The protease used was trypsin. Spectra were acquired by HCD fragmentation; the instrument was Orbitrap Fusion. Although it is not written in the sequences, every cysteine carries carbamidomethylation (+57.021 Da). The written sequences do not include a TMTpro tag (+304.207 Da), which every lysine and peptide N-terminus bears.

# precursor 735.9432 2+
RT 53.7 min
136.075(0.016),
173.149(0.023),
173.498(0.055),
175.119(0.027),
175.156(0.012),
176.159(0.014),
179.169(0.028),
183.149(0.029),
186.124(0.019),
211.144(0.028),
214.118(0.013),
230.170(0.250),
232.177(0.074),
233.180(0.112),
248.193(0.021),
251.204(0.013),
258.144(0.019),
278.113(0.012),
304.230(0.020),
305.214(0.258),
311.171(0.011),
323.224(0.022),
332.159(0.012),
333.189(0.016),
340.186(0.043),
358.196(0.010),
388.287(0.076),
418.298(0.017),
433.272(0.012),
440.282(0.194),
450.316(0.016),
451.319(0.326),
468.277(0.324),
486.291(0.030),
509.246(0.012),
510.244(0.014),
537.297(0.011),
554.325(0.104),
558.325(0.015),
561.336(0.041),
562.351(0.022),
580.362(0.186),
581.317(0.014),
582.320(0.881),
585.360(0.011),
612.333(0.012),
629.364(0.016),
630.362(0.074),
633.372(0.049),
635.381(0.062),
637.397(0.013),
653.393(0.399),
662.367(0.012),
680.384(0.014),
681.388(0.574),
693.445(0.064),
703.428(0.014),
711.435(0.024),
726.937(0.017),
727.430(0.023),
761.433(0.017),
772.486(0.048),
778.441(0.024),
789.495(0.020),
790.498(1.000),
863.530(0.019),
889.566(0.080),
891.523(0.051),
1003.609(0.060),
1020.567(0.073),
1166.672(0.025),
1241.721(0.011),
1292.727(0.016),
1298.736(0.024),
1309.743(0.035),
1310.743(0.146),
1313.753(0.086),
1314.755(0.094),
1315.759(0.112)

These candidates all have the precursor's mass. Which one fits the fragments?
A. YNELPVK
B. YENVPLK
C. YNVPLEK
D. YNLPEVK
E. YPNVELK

Answer: C
b and y ion matches: 6 for A, 4 for B, 12 for C, 6 for D and 6 for E.

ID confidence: 99%
Explained peaks:
ion	m/z
y1	451.319
y2	580.362
y3	693.445
y4	790.498
y5	889.566
y6	1003.609
b1	468.277
b2	582.320
b3	681.388
b4	778.441
b5	891.523
b6	1020.567
y2-H2O	562.351
y4-H2O	772.486
a1	440.282
a2	554.325
a3	653.393
a5	863.530
precursor-H2O 2+	726.937
precursor-NH3 2+	727.430
PL-CO internal	183.149
NV-CO internal	186.124
PL internal	211.144
NV internal	214.118
NVP internal	311.171
PLE internal	340.186
imm. Y	136.075
intact tag	305.214